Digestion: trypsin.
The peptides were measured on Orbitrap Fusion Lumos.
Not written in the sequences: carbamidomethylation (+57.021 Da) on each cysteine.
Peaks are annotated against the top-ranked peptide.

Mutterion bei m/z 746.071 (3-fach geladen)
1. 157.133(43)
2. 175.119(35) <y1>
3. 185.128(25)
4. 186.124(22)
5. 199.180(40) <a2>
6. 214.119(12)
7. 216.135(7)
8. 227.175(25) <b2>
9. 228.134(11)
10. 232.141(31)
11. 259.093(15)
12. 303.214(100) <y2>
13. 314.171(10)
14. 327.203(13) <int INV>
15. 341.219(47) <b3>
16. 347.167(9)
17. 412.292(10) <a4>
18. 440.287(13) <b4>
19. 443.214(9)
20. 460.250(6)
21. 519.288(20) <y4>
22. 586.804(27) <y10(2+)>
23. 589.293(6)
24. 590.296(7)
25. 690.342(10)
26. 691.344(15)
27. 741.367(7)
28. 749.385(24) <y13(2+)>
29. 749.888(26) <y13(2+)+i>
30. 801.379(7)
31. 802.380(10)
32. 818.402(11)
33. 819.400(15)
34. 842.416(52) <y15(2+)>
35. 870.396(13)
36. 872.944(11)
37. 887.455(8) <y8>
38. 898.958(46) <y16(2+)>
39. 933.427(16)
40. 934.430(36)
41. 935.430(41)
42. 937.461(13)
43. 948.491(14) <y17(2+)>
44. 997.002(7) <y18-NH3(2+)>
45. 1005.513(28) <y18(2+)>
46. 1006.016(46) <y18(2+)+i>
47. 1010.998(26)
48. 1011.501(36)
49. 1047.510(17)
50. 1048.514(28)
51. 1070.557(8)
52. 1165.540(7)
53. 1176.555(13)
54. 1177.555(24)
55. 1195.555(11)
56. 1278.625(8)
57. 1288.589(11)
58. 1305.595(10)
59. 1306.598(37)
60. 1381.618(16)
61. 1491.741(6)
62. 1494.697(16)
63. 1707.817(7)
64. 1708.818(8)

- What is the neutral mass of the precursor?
  By the relation M = (m/z − 1.00728) × 3, M is 2235.191 Da.

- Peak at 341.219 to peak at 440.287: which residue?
  Gap: 99.068 | Match: valine (V) | Residue mass: 99.068

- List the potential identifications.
  IINVIGEPIDERGPVDTDKR
Match confidence: 99%

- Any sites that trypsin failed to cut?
  missed=2; after R12 and K19.